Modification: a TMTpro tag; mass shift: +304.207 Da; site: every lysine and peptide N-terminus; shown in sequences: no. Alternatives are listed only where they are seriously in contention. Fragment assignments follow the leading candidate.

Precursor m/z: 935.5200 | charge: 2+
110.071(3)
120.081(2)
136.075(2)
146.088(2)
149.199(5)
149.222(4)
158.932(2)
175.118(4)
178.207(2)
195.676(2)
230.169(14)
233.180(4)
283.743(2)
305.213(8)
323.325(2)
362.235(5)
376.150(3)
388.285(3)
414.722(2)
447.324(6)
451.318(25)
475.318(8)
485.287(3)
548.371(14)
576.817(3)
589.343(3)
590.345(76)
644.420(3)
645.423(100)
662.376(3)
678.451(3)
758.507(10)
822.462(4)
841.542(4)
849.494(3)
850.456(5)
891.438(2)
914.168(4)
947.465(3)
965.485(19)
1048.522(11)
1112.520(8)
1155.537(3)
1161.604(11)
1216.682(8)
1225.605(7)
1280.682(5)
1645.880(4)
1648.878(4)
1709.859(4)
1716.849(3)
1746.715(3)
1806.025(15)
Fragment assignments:
451.318,y1 +K
548.371,y2 +P
645.423,y3 +P
758.507,y4 +L
1280.682,y8
362.235,b1 +G
475.318,b2 +L
590.345,b3 +D
850.456,b5 +PY
965.485,b6 +N[Deamidated]
1112.520,b7 +M[Oxidation]
1225.605,b8 +L
841.542,y5-CH4SO
1216.682,y8-CH4SO
1048.522,b7-CH4SO
1161.604,b8-CH4SO
447.324,a2
822.462,a5
376.150,DPY internal
136.075,immonium Y
305.213,whole tag
Suggested sequence: GLDPYN[Deamidated]M[Oxidation]LPPK [0.99]
Formula: C73[13C]14H138N14[15N]4O24S | Calculated monoisotopic mass: 1869.0203 Da | Explained intensity: 74% | Backbone bonds with an ion: 9 of 10

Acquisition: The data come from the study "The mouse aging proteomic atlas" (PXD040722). The analysed material came from Mus musculus. The sample: strain: C57BL/6J; genotype: wild type; mixed in run: ages 6, 15, 24 and 30 months. Enzymatic digestion was performed using trypsin. Spectrometer: Orbitrap Fusion Lumos.